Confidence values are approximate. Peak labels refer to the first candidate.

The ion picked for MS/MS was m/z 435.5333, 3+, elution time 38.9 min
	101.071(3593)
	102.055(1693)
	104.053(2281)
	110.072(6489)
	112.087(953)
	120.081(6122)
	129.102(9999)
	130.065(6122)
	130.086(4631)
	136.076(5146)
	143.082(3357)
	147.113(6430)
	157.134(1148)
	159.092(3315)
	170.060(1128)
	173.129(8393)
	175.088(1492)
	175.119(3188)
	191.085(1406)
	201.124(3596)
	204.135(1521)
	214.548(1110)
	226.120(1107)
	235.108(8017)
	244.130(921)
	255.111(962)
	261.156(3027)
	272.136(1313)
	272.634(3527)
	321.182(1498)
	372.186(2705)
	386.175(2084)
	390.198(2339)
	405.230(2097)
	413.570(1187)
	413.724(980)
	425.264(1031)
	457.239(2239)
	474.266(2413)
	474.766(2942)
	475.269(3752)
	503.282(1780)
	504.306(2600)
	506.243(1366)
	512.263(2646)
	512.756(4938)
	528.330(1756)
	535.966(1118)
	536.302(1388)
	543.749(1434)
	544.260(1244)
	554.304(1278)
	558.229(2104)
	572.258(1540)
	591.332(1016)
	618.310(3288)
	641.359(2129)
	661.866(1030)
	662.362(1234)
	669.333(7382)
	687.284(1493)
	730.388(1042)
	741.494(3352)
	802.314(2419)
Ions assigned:
147.113,y(1)
261.156,y(2)
390.198,y(3)
503.282,y(4)
618.310,y(5)
272.136,b(2)
386.175,b(3)
572.258,b(4)
687.284,b(5)
802.314,b(6)
129.102,y(1)-H2O
130.086,y(1)-NH3
244.130,y(2)-NH3
372.186,y(3)-H2O
255.111,b(2)-NH3
544.260,a(4)
102.055,imm. E
112.087,imm. R-NH3
159.092,imm. W
Candidate: DRNWDDIENK, probability 99%
Mods: none | Theoretical neutral mass: 1303.5793 Da | Cleavages seen: 8 of 9 | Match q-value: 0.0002 | Order not fixed by the main ion series: D1-R2

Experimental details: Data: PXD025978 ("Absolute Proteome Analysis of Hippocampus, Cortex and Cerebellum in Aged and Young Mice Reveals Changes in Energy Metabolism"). Taxon: Mus musculus. Recorded for this sample: strain: C57BL/10J; extract: SDS lysate, MED FASP LysC and trypsin digest. Peptides were generated by digestion with trypsin. How were the spectra acquired? On Q Exactive HF, using HCD.